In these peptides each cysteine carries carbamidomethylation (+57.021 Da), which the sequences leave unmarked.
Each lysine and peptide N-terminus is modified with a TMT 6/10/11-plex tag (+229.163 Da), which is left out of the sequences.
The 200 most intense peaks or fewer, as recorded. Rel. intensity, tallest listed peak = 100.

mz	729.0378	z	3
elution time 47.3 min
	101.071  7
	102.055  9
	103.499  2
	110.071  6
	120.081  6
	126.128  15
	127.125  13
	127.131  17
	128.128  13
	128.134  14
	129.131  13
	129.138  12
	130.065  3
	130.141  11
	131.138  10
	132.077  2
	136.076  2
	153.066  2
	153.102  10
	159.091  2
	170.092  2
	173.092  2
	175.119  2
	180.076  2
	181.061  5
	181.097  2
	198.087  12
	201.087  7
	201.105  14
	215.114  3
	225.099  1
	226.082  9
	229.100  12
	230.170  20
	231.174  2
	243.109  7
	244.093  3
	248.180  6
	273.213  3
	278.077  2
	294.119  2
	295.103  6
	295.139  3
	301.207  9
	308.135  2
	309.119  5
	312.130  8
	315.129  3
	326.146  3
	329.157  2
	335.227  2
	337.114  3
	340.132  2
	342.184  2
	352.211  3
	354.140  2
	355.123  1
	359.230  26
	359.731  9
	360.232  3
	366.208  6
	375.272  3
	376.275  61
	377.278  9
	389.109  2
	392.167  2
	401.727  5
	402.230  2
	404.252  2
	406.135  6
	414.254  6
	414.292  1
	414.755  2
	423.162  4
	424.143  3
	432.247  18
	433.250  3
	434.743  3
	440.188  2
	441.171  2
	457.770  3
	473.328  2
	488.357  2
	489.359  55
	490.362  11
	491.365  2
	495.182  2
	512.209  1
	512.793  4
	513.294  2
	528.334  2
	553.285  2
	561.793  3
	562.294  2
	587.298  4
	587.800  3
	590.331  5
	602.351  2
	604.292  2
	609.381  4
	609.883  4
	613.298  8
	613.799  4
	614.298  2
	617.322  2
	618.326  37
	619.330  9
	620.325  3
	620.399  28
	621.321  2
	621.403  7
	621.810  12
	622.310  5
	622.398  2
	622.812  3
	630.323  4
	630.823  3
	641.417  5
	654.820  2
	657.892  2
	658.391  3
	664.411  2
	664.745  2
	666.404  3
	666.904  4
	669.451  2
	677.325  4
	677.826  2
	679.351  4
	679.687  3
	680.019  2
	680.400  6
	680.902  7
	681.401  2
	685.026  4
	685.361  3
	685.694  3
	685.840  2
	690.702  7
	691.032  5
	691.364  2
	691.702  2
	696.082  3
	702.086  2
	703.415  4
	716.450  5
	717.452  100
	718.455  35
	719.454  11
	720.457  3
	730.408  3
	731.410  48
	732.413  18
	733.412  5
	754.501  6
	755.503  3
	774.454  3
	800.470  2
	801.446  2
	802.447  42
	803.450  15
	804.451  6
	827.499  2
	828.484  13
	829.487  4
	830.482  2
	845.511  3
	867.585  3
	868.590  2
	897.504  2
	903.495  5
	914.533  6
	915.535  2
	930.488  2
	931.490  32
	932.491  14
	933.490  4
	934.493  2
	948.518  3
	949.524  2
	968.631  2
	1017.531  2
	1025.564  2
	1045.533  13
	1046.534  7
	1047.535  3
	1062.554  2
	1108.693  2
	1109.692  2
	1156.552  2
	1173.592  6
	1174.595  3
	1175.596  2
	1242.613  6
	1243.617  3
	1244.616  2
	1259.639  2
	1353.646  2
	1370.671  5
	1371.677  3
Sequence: AMWLAENQS(ph)QPMLK (confidence 99%)
Mods: phosphorylation on S9
Elemental formula: C88[13C]8H156N21[15N]2O28PS2
Theoretical neutral mass: 2184.0878 Da
Organism: Danio rerio
Order not fixed by the main ion series: none
Peak identities: imm(Q) = 101.071, imm(E) = 102.055, reporter ion = 126.128, reporter ion = 127.125, reporter ion = 127.131, reporter ion = 128.128, reporter ion = 128.134, reporter ion = 129.131, reporter ion = 129.138, reporter ion = 130.141, reporter ion = 131.138, imm(W) = 159.091, internal-AE-CO = 173.092, internal-AE = 201.087, internal-PM-CO = 201.105, internal-NQ-CO = 215.114, internal-EN-H2O = 226.082, internal-PM = 229.100, intact tag = 230.170, intact tag+i = 231.174, internal-NQ = 243.109, internal-EN = 244.093, a1 = 273.213, b1 = 301.207, internal-AEN = 315.129, internal-PML = 342.184, y4^2 = 359.230, y4^2+i = 359.731, y4^2+2i = 360.232, y1 = 376.275, y1+i = 377.278, a2 = 404.252, b2 = 432.247, b2+i = 433.250, y6-H3PO4^2 = 457.770, y2 = 489.359, y2+i = 490.362, y2+2i = 491.365, a3 = 590.331, b3 = 618.326, b3+i = 619.330, y3 = 620.399, y3+i = 621.403, a4 = 703.415, y4 = 717.452, y4+i = 718.455, y4+2i = 719.454, y4+3i = 720.457, b4 = 731.410, b4+i = 732.413, b4+2i = 733.412, a5 = 774.454, b5 = 802.447, b5+i = 803.450, b5+2i = 804.451, y5-NH3 = 828.484, y5-NH3+i = 829.487, y5 = 845.511, a6 = 903.495, y6-H3PO4 = 914.533, y6-H3PO4+i = 915.535, b6 = 931.490, b6+i = 932.491, b6+2i = 933.490, b6+3i = 934.493, a7 = 1017.531, b7 = 1045.533, b7+i = 1046.534, b7+2i = 1047.535, b8 = 1173.592, b8+i = 1174.595, b8+2i = 1175.596, b9-H3PO4 = 1242.613, b9-H3PO4+i = 1243.617, b9-H3PO4+2i = 1244.616, b10-H3PO4 = 1370.671, b10-H3PO4+i = 1371.677

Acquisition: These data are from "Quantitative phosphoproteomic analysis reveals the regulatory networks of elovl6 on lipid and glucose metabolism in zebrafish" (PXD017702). The sample was sourced from Danio rerio. The proteins had been digested by trypsin. MS instrument: Q Exactive Plus | fragmentation: HCD.